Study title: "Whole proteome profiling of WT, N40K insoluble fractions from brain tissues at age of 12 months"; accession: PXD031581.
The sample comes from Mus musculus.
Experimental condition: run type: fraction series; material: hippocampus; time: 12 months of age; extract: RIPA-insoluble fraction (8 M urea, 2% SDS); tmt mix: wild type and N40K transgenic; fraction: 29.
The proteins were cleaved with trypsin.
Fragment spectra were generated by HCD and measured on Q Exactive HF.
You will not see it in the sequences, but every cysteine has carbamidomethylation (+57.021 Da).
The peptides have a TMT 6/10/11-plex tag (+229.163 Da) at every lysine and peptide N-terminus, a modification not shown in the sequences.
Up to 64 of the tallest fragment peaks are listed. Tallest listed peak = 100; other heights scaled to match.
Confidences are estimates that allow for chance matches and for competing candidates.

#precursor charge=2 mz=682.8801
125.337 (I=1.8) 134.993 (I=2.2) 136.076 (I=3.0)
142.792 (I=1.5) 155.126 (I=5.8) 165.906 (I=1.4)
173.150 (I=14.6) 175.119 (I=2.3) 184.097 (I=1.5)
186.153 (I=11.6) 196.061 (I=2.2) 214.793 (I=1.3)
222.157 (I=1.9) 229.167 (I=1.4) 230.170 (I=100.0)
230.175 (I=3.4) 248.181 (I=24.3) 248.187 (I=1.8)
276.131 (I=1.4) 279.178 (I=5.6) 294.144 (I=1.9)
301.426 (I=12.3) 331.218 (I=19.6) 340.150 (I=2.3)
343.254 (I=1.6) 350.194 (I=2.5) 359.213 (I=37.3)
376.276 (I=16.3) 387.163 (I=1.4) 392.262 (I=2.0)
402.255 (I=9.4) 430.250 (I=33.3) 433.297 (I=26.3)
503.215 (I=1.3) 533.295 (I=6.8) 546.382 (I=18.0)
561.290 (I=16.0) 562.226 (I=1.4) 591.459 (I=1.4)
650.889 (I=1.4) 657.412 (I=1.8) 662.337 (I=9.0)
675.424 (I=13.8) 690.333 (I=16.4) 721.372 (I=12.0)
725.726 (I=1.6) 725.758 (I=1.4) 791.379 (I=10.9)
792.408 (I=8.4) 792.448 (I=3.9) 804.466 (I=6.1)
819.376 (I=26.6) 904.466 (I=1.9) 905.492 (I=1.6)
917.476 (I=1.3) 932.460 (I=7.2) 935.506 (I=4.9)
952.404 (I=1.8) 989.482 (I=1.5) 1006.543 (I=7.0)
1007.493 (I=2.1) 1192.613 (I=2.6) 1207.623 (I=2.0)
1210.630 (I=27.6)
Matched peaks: 230.17 is whole tag, 331.22 is a(1), 359.21 is b(1), 376.28 is y(1), 402.26 is a(2), 430.25 is b(2), 433.30 is y(2), 503.22 is int MEEL, 533.30 is a(3), 546.38 is y(3), 561.29 is b(3), 657.41 is y(4)-H2O, 662.34 is a(4), 675.42 is y(4), 690.33 is b(4), 791.38 is a(5), 804.47 is y(5), 819.38 is b(5), 904.47 is a(6), 932.46 is b(6), 935.51 is y(6), 989.48 is b(7), 1006.54 is y(7)
Ranked matches:
- EAMEELGK (confidence 99%)
Formula: C53[13C]8H103N11[15N]2O19S; Precursor mass error: +2.5 ppm; Intensity explained: 68%; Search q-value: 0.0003; Protein: Delphilin (Grid2ip, Q0QWG9); Protein positions: 1144-1151; Species: Mus musculus; Observed mass: 1363.746 Da